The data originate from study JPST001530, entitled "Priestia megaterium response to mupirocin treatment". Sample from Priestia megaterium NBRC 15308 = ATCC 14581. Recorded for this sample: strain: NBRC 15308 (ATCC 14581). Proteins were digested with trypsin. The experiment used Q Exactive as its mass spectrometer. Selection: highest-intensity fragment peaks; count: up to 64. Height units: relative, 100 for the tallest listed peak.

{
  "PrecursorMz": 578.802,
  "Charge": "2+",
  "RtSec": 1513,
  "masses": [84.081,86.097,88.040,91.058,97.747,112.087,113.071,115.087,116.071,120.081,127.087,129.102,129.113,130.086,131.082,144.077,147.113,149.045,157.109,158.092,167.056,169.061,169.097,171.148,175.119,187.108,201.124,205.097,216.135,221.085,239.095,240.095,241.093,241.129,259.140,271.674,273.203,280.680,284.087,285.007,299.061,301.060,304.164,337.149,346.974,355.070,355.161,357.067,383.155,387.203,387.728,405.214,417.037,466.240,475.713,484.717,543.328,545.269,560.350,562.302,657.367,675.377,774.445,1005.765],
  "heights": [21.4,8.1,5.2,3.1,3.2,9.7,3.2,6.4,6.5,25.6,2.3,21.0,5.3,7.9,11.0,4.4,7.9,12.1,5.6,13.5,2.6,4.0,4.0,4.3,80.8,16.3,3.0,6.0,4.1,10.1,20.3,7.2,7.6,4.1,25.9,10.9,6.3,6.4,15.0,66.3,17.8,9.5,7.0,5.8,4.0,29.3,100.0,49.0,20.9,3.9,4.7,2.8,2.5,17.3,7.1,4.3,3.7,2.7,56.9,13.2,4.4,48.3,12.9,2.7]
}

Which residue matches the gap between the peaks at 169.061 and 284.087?
A gap of 115.026 fits aspartate (D), residue mass 115.027.

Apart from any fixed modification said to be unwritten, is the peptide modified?
Yes: cyclisation to pyroglutamate on the N-terminus.

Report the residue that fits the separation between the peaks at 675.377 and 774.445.
Delta = 99.068; match: valine (V) (residue mass 99.068).

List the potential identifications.
(pyro)-QGDVVDGTVKR (near certain)

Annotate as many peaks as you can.
355.161 is a4+, 175.119 is y1+, 560.350 is y5+, 675.377 is y6+, 84.081 is imm(K-NH3), 383.155 is b4+, 284.087 is b3+, 158.092 is y1-NH3+, 774.445 is y7+, 271.674 is y5-H2O++, 112.087 is imm(R-NH3), 280.680 is y5++, 157.109 is y1-H2O+, 129.113 is imm(R), 88.040 is imm(D), 387.728 is y7++, 657.367 is y6-H2O+, 169.061 is b2+, 543.328 is y5-NH3+

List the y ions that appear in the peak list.
y1, y5, y6 and y7.